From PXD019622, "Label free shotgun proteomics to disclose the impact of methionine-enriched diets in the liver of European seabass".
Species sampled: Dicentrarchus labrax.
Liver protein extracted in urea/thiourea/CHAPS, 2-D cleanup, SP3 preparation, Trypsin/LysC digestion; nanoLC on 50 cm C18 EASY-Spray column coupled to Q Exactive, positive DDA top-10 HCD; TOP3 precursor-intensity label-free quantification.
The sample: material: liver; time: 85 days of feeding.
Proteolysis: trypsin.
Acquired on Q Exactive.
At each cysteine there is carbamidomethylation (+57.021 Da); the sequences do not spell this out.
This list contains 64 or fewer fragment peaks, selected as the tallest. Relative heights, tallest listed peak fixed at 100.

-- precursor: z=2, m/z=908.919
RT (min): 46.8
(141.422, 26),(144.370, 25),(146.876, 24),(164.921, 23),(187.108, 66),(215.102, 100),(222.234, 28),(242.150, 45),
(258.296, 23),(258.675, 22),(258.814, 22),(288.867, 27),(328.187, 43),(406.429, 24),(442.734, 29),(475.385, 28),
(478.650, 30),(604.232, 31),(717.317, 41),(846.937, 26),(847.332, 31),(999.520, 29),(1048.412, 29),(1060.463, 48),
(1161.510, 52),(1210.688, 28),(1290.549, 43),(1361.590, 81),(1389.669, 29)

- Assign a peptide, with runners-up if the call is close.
  1. DVLQAETSQQLCCHK | 99%

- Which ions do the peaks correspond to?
  215.102 b2, 1361.590 y11, 187.108 a2, 1161.510 y9, 1060.463 y8, 242.150 internal LQ, 1290.549 y10, 328.187 b3, 717.317 y5, 604.232 y4

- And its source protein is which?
  PX domain-containing protein (A0A8P4GFU0), residues 608 to 622 (shared; other genes: 9).